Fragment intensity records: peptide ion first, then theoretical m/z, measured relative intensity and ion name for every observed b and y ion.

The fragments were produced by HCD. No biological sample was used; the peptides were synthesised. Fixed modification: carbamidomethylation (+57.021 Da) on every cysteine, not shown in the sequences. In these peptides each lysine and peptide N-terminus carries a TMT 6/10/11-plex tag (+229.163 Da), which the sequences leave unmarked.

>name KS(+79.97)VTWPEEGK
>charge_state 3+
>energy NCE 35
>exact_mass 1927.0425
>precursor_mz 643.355
788.44=100 y5
562.34=38 y3
433.30=37 y2
394.72=26 y5^2
691.38=23 y4
377.72=18 b2^2
294.22=13 b1^2
376.28=12 y1
974.51=12 y6
587.43=7 b1
1075.56=7 y7
427.25=4 b3^2
570.81=4 b5^2
487.76=3 y6^2
1174.63=2 y8
619.34=1 b6^2
683.86=1 b7^2
END

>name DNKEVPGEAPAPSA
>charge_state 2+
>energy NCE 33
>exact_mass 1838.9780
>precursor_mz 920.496
274.14=100 y3
664.37=30 b8^2
699.89=25 b9^2
945.54=15 b4
1044.61=14 b5
442.23=11 y5
177.09=8 y2
783.93=8 b11^2
599.85=7 b7^2
748.41=6 b10^2
1327.73=6 b8
1398.76=4 b9
513.27=3 y6
816.50=3 b3
691.38=2 y12^2
796.38=2 y9
1198.68=1 b7
1566.85=1 b11
END

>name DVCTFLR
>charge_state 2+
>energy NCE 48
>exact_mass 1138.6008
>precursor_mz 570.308
175.12=100 y1
345.20=85 b1
444.27=55 b2
604.30=54 b3
705.34=27 b4
795.42=27 y6
288.20=10 y2
435.27=8 y3
536.32=7 y4
696.35=5 y5
852.41=4 b5
END

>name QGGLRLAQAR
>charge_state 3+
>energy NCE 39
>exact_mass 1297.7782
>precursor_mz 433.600
175.12=100 y1
472.27=70 b3
445.25=68 y4
558.34=57 y5
527.32=50 b8^2
463.29=37 b7^2
371.23=34 b5^2
471.29=27 y9^2
562.84=24 b9^2
374.21=22 y3
415.25=20 b2
585.36=20 b4
358.23=17 b1
427.77=14 b6^2
246.16=13 y2
357.72=4 y6^2
442.77=3 y8^2
941.56=2 y9
END

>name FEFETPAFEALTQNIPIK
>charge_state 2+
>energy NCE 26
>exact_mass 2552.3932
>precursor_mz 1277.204
586.41=100 y3
883.44=34 b5
376.28=24 y1
782.39=17 b4
506.28=10 b2
1042.65=8 y7
813.54=7 y5
699.50=6 y4
653.35=5 b3
1198.60=5 b8
1226.77=5 y9
1327.64=5 b9
1670.97=5 y13
377.24=4 b1
941.60=4 y6
1051.53=3 b7
1155.73=3 y8
1355.81=3 y10
1511.76=2 b11
489.36=1 y2
1612.81=1 b12
END

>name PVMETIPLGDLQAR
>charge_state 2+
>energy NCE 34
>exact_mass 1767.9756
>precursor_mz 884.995
487.30=100 y4
869.48=59 y8
900.51=55 b6
787.42=45 b5
426.29=41 b2
686.37=30 b4
175.12=26 y1
557.33=23 b3
1083.62=15 y10
1282.69=13 b10
1343.70=12 y12
982.57=9 y9
1212.66=9 y11
659.35=5 y6
246.16=4 y2
374.21=4 y3
602.33=4 y5
1110.64=4 b8
327.22=3 b1
1442.77=3 y13
772.43=2 y7
1167.66=2 b9
1395.78=2 b11
997.56=1 b7
END

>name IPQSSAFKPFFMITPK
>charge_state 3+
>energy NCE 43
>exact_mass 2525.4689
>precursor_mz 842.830
473.33=100 y2
343.25=83 b1
376.28=33 y1
574.38=19 y3
659.40=7 b8^2
1209.69=6 y8
687.46=5 y4
813.47=4 b6
568.37=3 b3
742.43=3 b5
960.54=3 b7
965.57=3 y6
440.31=2 b2
655.40=2 b4
781.46=2 b10^2
783.98=2 y9^2
854.99=2 b11^2
1092.62=2 y15^2
237.17=1 y2^2
920.52=1 b12^2
1027.58=1 b14^2
1112.64=1 y7
END

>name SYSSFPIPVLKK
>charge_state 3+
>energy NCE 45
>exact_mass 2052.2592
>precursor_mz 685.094
654.33=100 b4
801.40=70 b5
567.30=37 b3
1042.74=37 y5
376.28=29 y1
317.20=26 b1
521.87=25 y5^2
480.27=19 b2
733.53=17 y2
846.62=15 y3
1011.53=11 b7
898.45=7 b6
945.69=5 y4
423.81=4 y3^2
578.42=4 y6^2
1252.88=3 y7
1155.82=2 y6
367.27=1 y2^2
473.35=1 y4^2
626.94=1 y7^2
1207.66=1 b9
END

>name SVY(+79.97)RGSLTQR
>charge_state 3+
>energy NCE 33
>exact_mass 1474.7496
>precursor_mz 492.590
175.12=100 y1
651.33=77 b9^2
404.23=62 y3
408.20=59 b4^2
517.31=38 y4
416.27=37 b2
536.77=33 b7^2
587.30=30 b8^2
480.23=29 b6^2
436.72=26 b5^2
604.34=25 y5
303.18=20 y2
317.20=10 b1
580.28=8 y9^2
259.16=5 y4^2
530.75=5 y8^2
END

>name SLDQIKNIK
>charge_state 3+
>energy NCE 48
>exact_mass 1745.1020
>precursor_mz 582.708
545.31=100 b3
376.28=48 y1
673.37=45 b4
317.20=44 b1
603.40=22 y3
430.29=18 b2
489.36=17 y2
786.46=13 b5
629.38=9 b7^2
572.36=7 b6^2
601.41=6 y6^2
480.83=3 y4^2
537.38=2 y5^2
658.92=2 y7^2
END

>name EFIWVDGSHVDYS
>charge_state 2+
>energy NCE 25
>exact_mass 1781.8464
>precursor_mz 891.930
757.88=100 b11^2
839.41=64 b12^2
650.83=63 b9^2
700.36=58 b10^2
1019.54=14 b6
764.32=12 y7
619.37=9 b3
1163.59=9 b8
620.27=8 y5
904.51=7 b5
805.44=6 b4
879.35=5 y8
359.21=3 b1
506.28=3 b2
269.11=2 y2
978.42=2 y9
1076.56=2 b7
483.21=1 y4
707.30=1 y6
1300.65=1 b9
END